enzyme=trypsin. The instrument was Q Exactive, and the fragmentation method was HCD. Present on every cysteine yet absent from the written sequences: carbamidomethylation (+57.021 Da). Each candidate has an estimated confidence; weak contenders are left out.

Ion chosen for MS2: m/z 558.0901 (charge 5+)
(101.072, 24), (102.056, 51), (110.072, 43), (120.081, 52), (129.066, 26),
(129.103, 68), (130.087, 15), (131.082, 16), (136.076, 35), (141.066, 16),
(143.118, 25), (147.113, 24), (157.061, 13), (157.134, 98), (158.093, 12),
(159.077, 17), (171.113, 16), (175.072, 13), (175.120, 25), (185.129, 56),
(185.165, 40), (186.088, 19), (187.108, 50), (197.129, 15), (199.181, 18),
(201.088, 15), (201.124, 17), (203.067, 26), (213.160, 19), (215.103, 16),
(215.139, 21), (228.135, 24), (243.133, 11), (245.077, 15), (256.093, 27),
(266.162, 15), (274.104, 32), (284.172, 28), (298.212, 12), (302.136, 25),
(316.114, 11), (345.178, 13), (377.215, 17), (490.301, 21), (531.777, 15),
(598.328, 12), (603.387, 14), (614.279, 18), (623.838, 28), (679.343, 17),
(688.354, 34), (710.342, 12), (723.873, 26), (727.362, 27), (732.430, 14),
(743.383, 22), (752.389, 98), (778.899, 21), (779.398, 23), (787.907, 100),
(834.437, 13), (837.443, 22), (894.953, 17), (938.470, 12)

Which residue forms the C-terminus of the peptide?
Lysine [K].

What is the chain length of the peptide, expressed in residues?
26 residues in total.

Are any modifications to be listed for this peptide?
No, nothing to report.

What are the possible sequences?
ALINADELASDVAGAEALLDRHQEHK
Certainty: 99%

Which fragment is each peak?
101.072 = Imm-Q, 102.056 = Imm-E, 110.072 = Imm-H, 129.066 = int. AG, 129.103 = y(1)-H2O, 130.087 = y(1)-NH3, 131.082 = int. AS-CO, 141.066 = int. AS-H2O, 143.118 = int. VA-CO, 147.113 = y(1), 157.134 = a(2), 158.093 = int. NA-CO, 159.077 = int. AS, 171.113 = int. VA, 175.072 = int. SD-CO, 185.129 = b(2), 186.088 = int. NA, 187.108 = int. DV-CO, 201.088 = int. AE, 203.067 = int. SD, 215.103 = int. DV, 215.139 = int. EL-CO, 228.135 = int. IN, 243.133 = int. EL, 245.077 = int. DE, 256.093 = int. ASD-H2O, 266.162 = y(2)-H2O, 274.104 = int. ASD, 284.172 = y(2), 298.212 = b(3), 302.136 = int. SDV, 316.114 = int. ADE, 531.777 = y(8) 2+, 598.328 = b(6), 623.838 = y(10) 2+, 688.354 = y(11) 2+, 710.342 = b(7)-NH3, 723.873 = y(12) 2+, 727.362 = b(7), 743.383 = y(13)-H2O 2+, 752.389 = y(13) 2+, 778.899 = y(14)-H2O 2+, 779.398 = y(14)-NH3 2+, 787.907 = y(14) 2+, 834.437 = y(6), 837.443 = y(15) 2+, 894.953 = y(16) 2+, 938.470 = y(17) 2+

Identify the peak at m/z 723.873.
That peak, m/z 723.873, is y(12) 2+: the last 12 residues (AEALLDRHQEHK), charge 2+.

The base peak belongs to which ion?
m/z: 787.907 | Ion: y(14) 2+ | Description: the last 14 residues (AGAEALLDRHQEHK), charge 2+